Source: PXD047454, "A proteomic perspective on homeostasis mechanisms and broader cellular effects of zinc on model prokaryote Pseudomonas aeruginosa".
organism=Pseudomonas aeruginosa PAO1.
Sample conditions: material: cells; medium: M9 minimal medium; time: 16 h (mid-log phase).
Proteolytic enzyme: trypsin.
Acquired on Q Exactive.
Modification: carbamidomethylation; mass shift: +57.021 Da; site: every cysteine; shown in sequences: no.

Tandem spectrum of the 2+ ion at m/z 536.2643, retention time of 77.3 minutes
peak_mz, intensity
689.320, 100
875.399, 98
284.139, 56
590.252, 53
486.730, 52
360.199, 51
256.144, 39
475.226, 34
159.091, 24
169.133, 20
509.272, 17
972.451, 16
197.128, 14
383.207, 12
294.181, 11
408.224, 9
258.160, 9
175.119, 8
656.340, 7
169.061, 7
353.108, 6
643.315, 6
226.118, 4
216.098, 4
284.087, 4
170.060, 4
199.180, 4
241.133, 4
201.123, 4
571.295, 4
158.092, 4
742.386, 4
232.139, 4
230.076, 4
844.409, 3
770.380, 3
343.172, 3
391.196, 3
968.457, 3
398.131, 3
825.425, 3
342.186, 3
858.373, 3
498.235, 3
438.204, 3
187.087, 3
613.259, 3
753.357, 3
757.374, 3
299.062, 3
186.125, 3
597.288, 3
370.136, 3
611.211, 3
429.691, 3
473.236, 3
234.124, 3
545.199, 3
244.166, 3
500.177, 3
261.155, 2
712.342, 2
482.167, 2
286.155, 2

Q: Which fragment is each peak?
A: 175.119 [y1]; 232.139 [y2]; 360.199 [y3]; 475.226 [y4]; 590.252 [y5]; 689.320 [y6]; 875.399 [y7]; 438.204 [y7 2+]; 972.451 [y8]; 486.730 [y8 2+]; 197.128 [b2]; 383.207 [b3]; 158.092 [y1-NH3]; 342.186 [y3-H2O]; 343.172 [y3-NH3]; 858.373 [y7-NH3]; 429.691 [y7-NH3 2+]; 169.133 [a2]; 256.144 [int(PW-CO)]; 258.160 [int(WV-CO)]; 284.139 [int(PW)]; 286.155 [int(WV)]; 498.235 [int(PWVD)]; 613.259 [int(PWVDD)]; 159.091 [immonium W]

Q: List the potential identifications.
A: {"VPWVDDQGR": "99%"}